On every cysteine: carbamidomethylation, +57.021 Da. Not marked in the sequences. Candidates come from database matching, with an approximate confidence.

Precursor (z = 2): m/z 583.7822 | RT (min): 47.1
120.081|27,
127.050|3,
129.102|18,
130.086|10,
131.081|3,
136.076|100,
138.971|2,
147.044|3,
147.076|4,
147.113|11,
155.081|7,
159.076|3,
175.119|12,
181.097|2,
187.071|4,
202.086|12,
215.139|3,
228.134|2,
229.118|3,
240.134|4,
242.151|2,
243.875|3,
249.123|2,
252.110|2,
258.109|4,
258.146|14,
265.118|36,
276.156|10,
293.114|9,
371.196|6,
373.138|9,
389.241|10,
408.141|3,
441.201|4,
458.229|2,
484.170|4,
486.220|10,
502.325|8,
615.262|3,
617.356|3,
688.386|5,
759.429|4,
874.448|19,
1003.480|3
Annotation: 147.113 (y1); 276.156 (y2); 389.241 (y3); 502.325 (y4); 617.356 (y5); 688.386 (y6); 759.429 (y7); 874.448 (y8); 1003.480 (y9); 293.114 (b2); 408.141 (b3); 129.102 (y1-H2O); 130.086 (y1-NH3); 258.146 (y2-H2O); 265.118 (a2); 159.076 (int(DA-CO)); 187.071 (int(DA)); 229.118 (int(DL)); 258.109 (int(DAA)); 373.138 (int(DAAD)); 136.076 (immonium Y)
ID: YEDAADLLEK [99%]
Mods: none; Molecular formula: C51H79N11O20; Share of listed intensity explained: 70%; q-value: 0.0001; Observed mass: 1165.550 Da; Residues the ladder does not order: none

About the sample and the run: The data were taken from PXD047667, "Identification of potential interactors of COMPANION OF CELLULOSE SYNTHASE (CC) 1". Sample origin: Arabidopsis thaliana. Conditions of this sample: material: seedlings; time: 10 days growth; medium: liquid half-strength Murashige and Skoog with 1% sucrose; extract: microsomal fraction, anti-GFP immunoprecipitation. Protease for the digest: trypsin. Peptides were fragmented with HCD and the spectra were recorded on Q Exactive HF.